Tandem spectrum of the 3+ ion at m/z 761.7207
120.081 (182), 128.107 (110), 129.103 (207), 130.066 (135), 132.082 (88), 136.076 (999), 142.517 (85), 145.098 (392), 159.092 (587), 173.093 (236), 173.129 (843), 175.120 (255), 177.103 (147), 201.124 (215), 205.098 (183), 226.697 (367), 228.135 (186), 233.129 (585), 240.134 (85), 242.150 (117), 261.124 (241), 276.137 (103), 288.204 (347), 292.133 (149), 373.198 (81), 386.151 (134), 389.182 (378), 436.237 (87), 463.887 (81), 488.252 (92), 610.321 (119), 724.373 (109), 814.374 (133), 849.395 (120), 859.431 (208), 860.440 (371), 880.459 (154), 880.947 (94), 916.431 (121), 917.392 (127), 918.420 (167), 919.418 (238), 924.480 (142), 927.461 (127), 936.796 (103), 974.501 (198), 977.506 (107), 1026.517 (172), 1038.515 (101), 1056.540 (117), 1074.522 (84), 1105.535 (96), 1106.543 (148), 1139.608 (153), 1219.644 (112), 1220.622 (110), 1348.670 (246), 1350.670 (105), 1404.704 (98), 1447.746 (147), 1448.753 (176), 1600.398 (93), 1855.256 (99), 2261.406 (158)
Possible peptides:
* TAYTSAQLVELEKEFHFNR, 0.99
PTMs: none; Mass error: +3.1 ppm; Matched intensity: 31%; Neutral mass: 2282.140 Da; Residues the ladder does not order: T1-A2, T4-S5, A6-L8, E14-H16, F17-N18
Peak assignments:
- 175.12: y1+ +R
- 436.24: y3+ +FN
- 849.40: y6+ +EFH
- 977.51: y7+ +K
- 1106.54: y8+ +E
- 1219.64: y9+ +L
- 610.32: y9++
- 1348.67: y10+ +E
- 1447.75: y11+ +V
- 724.37: y11++
- 880.46: y14++ +AQL
- 974.50: y16++ +TS
- 173.09: b2+ +TA
- 924.48: b16++
- 145.10: a2+
- 120.08: immonium F
- 136.08: immonium Y
- 1448.75: y11+ isotope

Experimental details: Organism: Homo sapiens. The study asks how G-quadruplex structures in core promoter DNA influence transcription by identifying nuclear proteins that bind a biotin-labeled G4-forming core promoter DNA. Pull-downs with HEK293T nuclear extract were done with or without the G4-stabilizing ligand TMPyP4 (20 µM). Experimental condition: strain: HEK293T; material: nuclear extract; extract: pull-down with biotinylated G4-containing core promoter DNA; treatment: vehicle (DMSO). Digestion was done with trypsin. For these measurements the instrument was Orbitrap Exploris 480 and fragmentation was done by HCD.